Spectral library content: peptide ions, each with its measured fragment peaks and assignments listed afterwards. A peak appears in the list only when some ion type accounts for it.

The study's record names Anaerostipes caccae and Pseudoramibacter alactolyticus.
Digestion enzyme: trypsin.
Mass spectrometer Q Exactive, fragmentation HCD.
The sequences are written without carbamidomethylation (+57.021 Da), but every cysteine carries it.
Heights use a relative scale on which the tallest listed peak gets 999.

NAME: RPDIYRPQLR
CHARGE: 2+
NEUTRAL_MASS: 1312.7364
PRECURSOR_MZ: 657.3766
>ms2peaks
* m=112.088;h=47 imm R-NH3
* m=136.076;h=16 imm Y
* m=157.109;h=92 y1-H2O
* m=158.094;h=16 y1-NH3
* m=175.119;h=104 y1
* m=213.088;h=20 PD internal
* m=226.120;h=19 PQ internal
* m=254.161;h=98 b2
* m=352.164;h=19 b3-NH3
* m=369.187;h=209 b3
* m=473.285;h=21 y7^2+
* m=513.315;h=67 y4
* m=570.321;h=53 b9^2+
* m=570.815;h=109 y9-NH3^2+
* m=579.325;h=740 y9^2+
* m=645.331;h=16 b5
* m=648.370;h=405 p-H2O^2+
* m=648.864;h=999 p-NH3^2+
* m=784.406;h=21 b6-NH3
* m=801.438;h=20 b6
* m=928.534;h=41 y7-NH3
* m=945.563;h=119 y7
* m=1043.552;h=53 y8-NH3
* m=1060.584;h=34 y8
* m=1139.630;h=19 b9
* m=1157.634;h=53 y9
How sure: firm

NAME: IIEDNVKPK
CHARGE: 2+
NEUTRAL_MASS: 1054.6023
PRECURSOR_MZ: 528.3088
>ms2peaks
* m=84.045;h=20 imm E-H2O
* m=84.081;h=100 imm K-NH3
* m=86.097;h=999 imm L/I
* m=87.056;h=19 imm N
* m=88.040;h=12 imm D
* m=102.055;h=21 imm E
* m=129.102;h=193 y1-H2O
* m=130.086;h=27 y1-NH3
* m=147.113;h=64 y1
* m=186.123;h=17 NV-CO internal
* m=199.180;h=510 a2
* m=214.118;h=16 NV internal
* m=215.140;h=25 IE-CO internal
* m=226.155;h=32 y2-H2O
* m=227.175;h=102 b2
* m=230.077;h=24 DN internal
* m=243.133;h=18 IE internal
* m=244.165;h=113 y2
* m=329.144;h=21 DNV internal
* m=341.109;h=44 EDN-H2O internal
* m=342.213;h=27 NVK internal
* m=359.119;h=96 EDN internal
* m=372.261;h=61 y3
* m=415.223;h=14 y7^2+
* m=458.188;h=98 EDNV internal
* m=471.327;h=18 y4
* m=471.766;h=13 y8^2+
* m=472.265;h=14 y8^2+ M+1
* m=585.370;h=30 y5
* m=700.397;h=82 y6
* m=811.423;h=34 y7-H2O
* m=812.414;h=27 y7-NH3
* m=829.440;h=264 y7
* m=942.528;h=76 y8
How sure: firm

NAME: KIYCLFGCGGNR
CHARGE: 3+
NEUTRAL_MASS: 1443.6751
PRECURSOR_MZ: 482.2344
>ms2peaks
* m=101.108;h=30 a1
* m=120.081;h=999 imm F
* m=133.043;h=122 imm C(cam)
* m=136.076;h=258 imm Y
* m=158.093;h=30 y1-NH3
* m=175.120;h=125 y1
* m=218.060;h=30 GC internal
* m=246.126;h=33 CL-CO internal
* m=272.135;h=41 y2-NH3
* m=274.121;h=59 CL internal
* m=282.121;h=70 y5^2+
* m=324.102;h=125 YC internal
* m=346.180;h=72 y3
* m=386.178;h=39 y4-NH3
* m=403.205;h=421 y4
* m=405.251;h=47 b3
* m=437.187;h=106 IYC internal
* m=548.251;h=46 b4-NH3
* m=563.236;h=197 y5
* m=565.281;h=156 b4
* m=603.227;h=52 y6-NH3
* m=620.256;h=623 y6
* m=650.374;h=105 a5
* m=678.366;h=229 b5
* m=767.327;h=182 y7
How sure: firm

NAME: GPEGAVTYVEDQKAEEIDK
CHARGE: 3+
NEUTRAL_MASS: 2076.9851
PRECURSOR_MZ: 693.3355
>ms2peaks
* m=147.113;h=546 y1
* m=155.081;h=999 b2
* m=183.113;h=276 VT-H2O internal
* m=187.072;h=197 EG internal
* m=201.124;h=190 VT internal
* m=228.134;h=305 GAV internal
* m=256.128;h=291 a3
* m=262.140;h=662 y2
* m=284.124;h=582 b3
* m=311.173;h=290 KAE-H2O internal
* m=329.183;h=324 KAE internal
* m=602.792;h=336 y10^2+
* m=704.347;h=622 y6
* m=733.860;h=736 y12^2+
* m=784.377;h=610 y13^2+
* m=833.909;h=409 y14^2+
* m=869.423;h=404 y15^2+
* m=897.938;h=512 y16^2+
* m=962.455;h=489 y17^2+
* m=1075.528;h=655 y9
* m=1204.579;h=918 y10
* m=1303.646;h=934 y11
* m=1567.759;h=363 y13
How sure: firm